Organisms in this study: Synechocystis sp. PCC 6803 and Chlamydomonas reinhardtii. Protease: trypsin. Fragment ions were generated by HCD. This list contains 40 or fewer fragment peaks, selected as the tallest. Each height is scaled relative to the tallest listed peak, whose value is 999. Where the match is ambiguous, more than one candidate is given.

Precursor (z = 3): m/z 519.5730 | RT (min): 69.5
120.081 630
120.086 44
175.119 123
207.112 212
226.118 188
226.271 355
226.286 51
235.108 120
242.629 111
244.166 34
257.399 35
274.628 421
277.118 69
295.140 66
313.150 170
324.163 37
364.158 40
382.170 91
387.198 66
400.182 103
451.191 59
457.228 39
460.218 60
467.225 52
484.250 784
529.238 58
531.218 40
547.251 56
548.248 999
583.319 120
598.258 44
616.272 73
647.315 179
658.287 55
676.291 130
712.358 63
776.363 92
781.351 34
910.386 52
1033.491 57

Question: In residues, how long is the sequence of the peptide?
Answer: 13 residues in total.

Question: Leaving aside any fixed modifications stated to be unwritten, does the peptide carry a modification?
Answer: Yes, list oxidation on M11.

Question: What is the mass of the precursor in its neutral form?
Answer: 1555.697 Da, which is the difference m/z − 1.00728 multiplied by 3.

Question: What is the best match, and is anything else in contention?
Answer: FSPQSSFEVPM[Oxidation]ER (confidence 0.99)

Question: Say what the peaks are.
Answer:
- y4+, 548.248
- y4-CH4SO+, 484.250
- immonium F, 120.081
- y4++, 274.628
- a2+, 207.112
- internal PQ, 226.118
- y5+, 647.315
- internal SPQ, 313.150
- internal PQSSFE, 676.291
- y1+, 175.119
- b2+, 235.108
- y5-CH4SO+, 583.319
- y4-CH4SO++, 242.629
- internal SPQS, 400.182
- y6+, 776.363
- b6-H2O+, 616.272
- internal FE, 277.118
- internal SPQ-H2O, 295.140
- y3-CH4SO+, 387.198
- y6-CH4SO+, 712.358
- b4+, 460.218
- y3+, 451.191
- b5-H2O+, 529.238
- y9-CH4SO+, 1033.491
- b5+, 547.251
- b8+, 910.386
- y4-NH3+, 531.218
- y5++, 324.163
- b7+, 781.351

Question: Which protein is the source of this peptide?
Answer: Iron-sulfur cluster biosynthesis family (CHLRE_07g338350v5, A0A2K3DKE5, Chlamydomonas reinhardtii), residues 410 to 422.

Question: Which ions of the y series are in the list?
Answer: y1, y3, y4, y5 and y6.

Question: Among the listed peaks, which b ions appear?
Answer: b2, b4, b5, b7 and b8.

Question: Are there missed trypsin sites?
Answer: There are none.